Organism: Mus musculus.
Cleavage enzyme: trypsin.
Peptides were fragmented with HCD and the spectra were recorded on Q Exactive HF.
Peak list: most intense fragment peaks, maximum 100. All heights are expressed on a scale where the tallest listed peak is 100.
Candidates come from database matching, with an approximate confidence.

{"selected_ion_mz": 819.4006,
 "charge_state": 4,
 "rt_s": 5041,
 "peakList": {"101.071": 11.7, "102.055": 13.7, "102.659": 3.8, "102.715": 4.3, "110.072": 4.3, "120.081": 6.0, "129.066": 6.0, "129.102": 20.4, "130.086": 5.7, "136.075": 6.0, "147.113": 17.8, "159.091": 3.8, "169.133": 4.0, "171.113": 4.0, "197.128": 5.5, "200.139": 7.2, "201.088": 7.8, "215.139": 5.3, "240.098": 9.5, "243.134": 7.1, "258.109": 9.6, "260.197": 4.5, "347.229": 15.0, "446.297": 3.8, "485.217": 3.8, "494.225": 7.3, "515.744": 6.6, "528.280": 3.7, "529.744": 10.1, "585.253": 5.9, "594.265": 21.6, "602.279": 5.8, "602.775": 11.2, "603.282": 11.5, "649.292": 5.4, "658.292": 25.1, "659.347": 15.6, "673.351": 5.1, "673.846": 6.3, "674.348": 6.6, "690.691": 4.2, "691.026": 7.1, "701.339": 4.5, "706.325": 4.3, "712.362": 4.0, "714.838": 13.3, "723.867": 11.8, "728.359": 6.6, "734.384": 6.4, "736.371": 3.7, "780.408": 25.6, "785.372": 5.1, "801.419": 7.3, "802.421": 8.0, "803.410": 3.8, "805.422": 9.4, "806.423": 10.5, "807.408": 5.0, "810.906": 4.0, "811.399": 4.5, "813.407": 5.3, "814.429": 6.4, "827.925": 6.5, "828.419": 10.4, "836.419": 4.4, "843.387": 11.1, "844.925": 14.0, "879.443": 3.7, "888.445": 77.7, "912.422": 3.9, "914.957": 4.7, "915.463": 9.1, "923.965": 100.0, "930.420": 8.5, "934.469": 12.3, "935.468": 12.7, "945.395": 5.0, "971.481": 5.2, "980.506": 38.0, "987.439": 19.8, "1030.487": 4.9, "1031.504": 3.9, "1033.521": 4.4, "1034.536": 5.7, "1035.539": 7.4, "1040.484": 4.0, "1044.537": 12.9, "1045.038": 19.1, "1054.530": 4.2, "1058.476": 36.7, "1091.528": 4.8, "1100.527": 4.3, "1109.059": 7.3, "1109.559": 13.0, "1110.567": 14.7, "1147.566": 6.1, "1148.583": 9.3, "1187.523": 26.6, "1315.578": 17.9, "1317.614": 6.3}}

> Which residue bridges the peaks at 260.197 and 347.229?
The gap comes to 87.032. The residue that fits is serine (S), residue mass 87.032.

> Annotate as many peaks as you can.
* 147.11 = y(1)
* 260.20 = y(2)
* 347.23 = y(3)
* 446.30 = y(4)
* 659.35 = y(11)²⁺
* 723.87 = y(12)²⁺
* 780.41 = y(13)²⁺
* 844.93 = y(14)²⁺
* 888.45 = y(15)²⁺
* 923.97 = y(16)²⁺
* 980.51 = y(17)²⁺
* 1044.54 = y(18)²⁺
* 1109.06 = y(19)²⁺
* 811.40 = y(22)³⁺
* 243.13 = b(2)
* 528.28 = b(4)
* 728.36 = b(6)
* 843.39 = b(7)
* 930.42 = b(8)
* 987.44 = b(9)
* 494.23 = b(9)²⁺
* 1058.48 = b(10)
* 529.74 = b(10)²⁺
* 1187.52 = b(11)
* 594.27 = b(11)²⁺
* 1315.58 = b(12)
* 658.29 = b(12)²⁺
* 714.84 = b(13)²⁺
* 129.10 = y(1)-H2O
* 130.09 = y(1)-NH3
* 836.42 = y(14)-NH3²⁺
* 879.44 = y(15)-H2O²⁺
* 914.96 = y(16)-H2O²⁺
* 1035.54 = y(18)-H2O²⁺
* 485.22 = b(9)-H2O²⁺
* 585.25 = b(11)-H2O²⁺
* 649.29 = b(12)-H2O²⁺
* 706.33 = b(13)-NH3²⁺
* 215.14 = a(2)
* 1030.49 = a(10)
* 129.07 = GA internal
* 201.09 = AE internal
* 240.10 = EQ-H2O internal
* 258.11 = EQ internal
* 101.07 = imm(Q)
* 102.06 = imm(E)
* 159.09 = imm(W)
* 915.46 = y(16)-H2O²⁺ iso1
* 1045.04 = y(18)²⁺ iso1

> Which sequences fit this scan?
LEERAEDSGAEQLASEIEPSREESWVSIK - confident
Likely also present: AKPVFEEPPNPTNVEASLQQMK (3+, m/z 818.75): b(2) 200.14, y(6) 734.38, b(7) 801.42, y(7) 805.42, y(8) 934.47, b(10) 1109.56